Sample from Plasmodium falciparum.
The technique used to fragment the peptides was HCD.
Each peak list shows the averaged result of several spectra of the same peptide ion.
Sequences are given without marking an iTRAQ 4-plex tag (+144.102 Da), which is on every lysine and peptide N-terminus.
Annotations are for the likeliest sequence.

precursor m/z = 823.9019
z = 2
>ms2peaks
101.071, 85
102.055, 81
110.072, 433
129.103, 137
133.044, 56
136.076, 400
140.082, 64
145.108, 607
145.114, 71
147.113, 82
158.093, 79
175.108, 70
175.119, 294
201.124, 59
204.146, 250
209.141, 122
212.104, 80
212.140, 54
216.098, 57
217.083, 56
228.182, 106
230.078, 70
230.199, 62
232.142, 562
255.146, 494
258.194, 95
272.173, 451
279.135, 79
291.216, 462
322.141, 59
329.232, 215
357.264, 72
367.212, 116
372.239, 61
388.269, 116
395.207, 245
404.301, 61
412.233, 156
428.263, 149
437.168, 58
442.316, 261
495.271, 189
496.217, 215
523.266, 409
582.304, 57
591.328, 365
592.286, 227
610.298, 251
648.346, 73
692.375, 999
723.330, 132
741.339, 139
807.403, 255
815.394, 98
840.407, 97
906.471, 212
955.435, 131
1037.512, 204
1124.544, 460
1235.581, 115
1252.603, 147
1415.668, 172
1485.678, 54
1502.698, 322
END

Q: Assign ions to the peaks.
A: 175.119 y1+; 272.173 y2+; 428.263 y4+; 591.328 y5+; 692.375 y6+; 807.403 y7+; 906.471 y8+; 1037.512 y9+; 1124.544 y10+; 1252.603 y11+; 1415.668 y12+; 232.142 b1+; 395.207 b2+; 523.266 b3+; 610.298 b4+; 741.339 b5+; 840.407 b6+; 955.435 b7+; 158.093 y1-NH3+; 255.146 y2-NH3+; 1235.581 y11-NH3+; 592.286 b4-H2O+; 723.330 b5-H2O+; 204.146 a1+; 367.212 a2+; 495.271 a3+; 582.304 a4+; 815.394 precursor-NH3++; 216.098 int. QS; 217.083 int. DT; 322.141 int. TYG; 437.168 int. DTYG; 101.071 immonium Q; 136.076 immonium Y; 145.108 intact tag

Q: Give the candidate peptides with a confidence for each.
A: SYQSMVDTYGVPR
Reliability: 0.99